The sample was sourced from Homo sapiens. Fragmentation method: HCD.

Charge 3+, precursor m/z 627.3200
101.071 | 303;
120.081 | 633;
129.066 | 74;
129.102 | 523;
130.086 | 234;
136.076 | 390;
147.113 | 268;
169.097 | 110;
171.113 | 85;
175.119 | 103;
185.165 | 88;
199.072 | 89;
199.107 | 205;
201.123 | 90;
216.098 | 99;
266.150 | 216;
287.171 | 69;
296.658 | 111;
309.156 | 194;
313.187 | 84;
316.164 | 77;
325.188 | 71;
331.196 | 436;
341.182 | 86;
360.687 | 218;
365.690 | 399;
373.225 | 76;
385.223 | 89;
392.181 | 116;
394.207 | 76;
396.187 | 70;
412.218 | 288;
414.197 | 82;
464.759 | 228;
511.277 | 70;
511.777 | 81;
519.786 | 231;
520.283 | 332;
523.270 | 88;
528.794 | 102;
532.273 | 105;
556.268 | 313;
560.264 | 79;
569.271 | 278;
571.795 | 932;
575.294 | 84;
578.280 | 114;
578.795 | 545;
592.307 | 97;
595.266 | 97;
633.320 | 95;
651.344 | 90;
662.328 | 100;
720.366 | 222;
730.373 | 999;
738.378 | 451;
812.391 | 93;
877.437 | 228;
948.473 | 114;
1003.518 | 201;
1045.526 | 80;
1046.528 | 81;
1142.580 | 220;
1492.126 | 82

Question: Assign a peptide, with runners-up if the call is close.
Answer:
* SPGVAPTQPPAFPTSNPSK | very high

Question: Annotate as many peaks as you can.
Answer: imm Q 101.071 | imm F 120.081 | y1-H2O 129.102 | y1-NH3 130.086 | y1 147.113 | int. AP 169.097 | int. VA 171.113 | int. PT 199.107 | int. PPA 266.150 | y3-H2O 313.187 | int. PAF 316.164 | int. PGVA 325.188 | y3 331.196 | b4 341.182 | y7++ 365.690 | b5-H2O 394.207 | b5 412.218 | y10++ 523.270 | y5 532.273 | y11++ 571.795 | b7-H2O 592.307 | y6 633.320 | b8-H2O 720.366 | y7 730.373 | b8 738.378 | y8 877.437 | y9 948.473 | b11 1003.518 | y10 1045.526 | y10 isotope 1046.528 | y11 1142.580

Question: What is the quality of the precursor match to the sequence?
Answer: The calculated m/z comes out at 627.3231, for an error of -5.0 ppm.

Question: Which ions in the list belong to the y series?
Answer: y1, y3, y5, y6, y7, y8, y9, y10 and y11.

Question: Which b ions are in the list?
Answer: b4, b5, b8 and b11.